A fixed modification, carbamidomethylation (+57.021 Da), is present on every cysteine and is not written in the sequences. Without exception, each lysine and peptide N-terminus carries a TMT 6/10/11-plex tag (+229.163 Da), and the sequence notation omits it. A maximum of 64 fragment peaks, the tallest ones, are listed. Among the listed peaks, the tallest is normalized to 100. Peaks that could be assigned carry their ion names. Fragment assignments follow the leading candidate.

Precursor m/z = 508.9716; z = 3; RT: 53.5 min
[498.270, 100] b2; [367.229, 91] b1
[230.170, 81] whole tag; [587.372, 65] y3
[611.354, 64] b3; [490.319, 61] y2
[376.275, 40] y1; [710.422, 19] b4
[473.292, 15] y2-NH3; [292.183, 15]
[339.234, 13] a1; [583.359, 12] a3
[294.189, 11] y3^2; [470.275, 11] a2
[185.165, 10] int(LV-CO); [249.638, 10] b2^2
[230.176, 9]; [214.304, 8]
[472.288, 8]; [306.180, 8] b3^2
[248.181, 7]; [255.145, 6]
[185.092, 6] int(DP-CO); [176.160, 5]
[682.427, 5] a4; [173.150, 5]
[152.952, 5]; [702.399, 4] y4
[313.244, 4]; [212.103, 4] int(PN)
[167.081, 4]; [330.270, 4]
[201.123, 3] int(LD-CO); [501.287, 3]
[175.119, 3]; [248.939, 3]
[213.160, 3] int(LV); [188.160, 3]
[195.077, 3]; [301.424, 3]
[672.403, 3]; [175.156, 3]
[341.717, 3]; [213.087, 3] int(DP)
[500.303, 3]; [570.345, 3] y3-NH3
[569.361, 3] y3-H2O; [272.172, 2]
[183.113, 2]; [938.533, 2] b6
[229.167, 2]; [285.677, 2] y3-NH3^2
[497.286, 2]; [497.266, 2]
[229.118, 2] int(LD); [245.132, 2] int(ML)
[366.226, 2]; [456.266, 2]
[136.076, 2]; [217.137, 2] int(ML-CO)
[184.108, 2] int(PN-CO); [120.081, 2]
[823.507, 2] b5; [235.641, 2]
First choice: HMLVLDPNK
Reliability: firm
PTMs: only the fixed ones; Elemental formula: C63[13C]8H119N15[15N]2O17S; Theoretical neutral mass: 1523.8900 Da; Intensity explained: 83%; Backbone bonds with an ion: 8 of 8; Protein: Serine/threonine-protein kinase SIK3 (Sik3, Q6P4S6); Protein positions: 296-304; Species: Mus musculus; Measured neutral mass: 1523.893 Da

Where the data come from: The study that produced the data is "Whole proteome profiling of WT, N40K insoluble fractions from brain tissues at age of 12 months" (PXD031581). Sample origin: Mus musculus. Recorded for this sample: run type: fraction series; material: hippocampus; time: 12 months of age; extract: RIPA-insoluble fraction (8 M urea, 2% SDS); tmt mix: wild type and N40K transgenic; fraction: 25. enzyme=trypsin. The peptide ions were fragmented by HCD; the mass spectrometer was Q Exactive HF.